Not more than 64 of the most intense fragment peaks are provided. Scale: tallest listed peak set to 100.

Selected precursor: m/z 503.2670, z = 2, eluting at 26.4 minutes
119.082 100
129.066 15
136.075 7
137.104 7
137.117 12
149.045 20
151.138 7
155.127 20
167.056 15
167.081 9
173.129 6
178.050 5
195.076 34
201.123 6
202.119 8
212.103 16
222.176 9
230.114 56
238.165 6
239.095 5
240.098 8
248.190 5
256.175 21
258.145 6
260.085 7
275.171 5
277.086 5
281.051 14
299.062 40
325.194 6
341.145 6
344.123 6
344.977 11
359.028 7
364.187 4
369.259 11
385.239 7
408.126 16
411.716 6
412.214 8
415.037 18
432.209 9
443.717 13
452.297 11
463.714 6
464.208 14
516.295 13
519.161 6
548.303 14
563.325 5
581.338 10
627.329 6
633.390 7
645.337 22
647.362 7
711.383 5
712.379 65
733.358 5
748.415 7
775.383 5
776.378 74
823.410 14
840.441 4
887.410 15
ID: EQTVYYAK[Label:2H(4)] (confidence 90%)
Modifications: a SILAC label on K8 | Elemental formula: C46H64[2H]4N10O15 | Calculated monoisotopic mass: 1004.5117 Da | Matched intensity: 13% | Bond coverage: 5 of 7 | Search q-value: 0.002 | Protein: Mitochondrial-processing peptidase subunit beta (PMPCB, O75439) | Species: Homo sapiens | Precursor neutral mass: 1004.519 Da | Order not fixed by the main ion series: E1-Q2, T3-V4
Ions assigned: imm(Y) 136.08, y_1+ 151.14, y_2+ 222.18, a_2+ 230.11, b_2-H2O+ 240.10, b_3-H2O+ 341.15, y_3+ 385.24, y_4+ 548.30, y_6+ 748.42

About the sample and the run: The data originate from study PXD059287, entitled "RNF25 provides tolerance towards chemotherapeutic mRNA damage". Origin (species): Homo sapiens. Sample conditions: strain: HAP1; material: cells; dose: 5 µM; time: 4 hours; extract: diGly (ubiquitin remnant) peptide enrichment. The proteins had been digested by trypsin. MS instrument: Q Exactive Plus | fragmentation: HCD.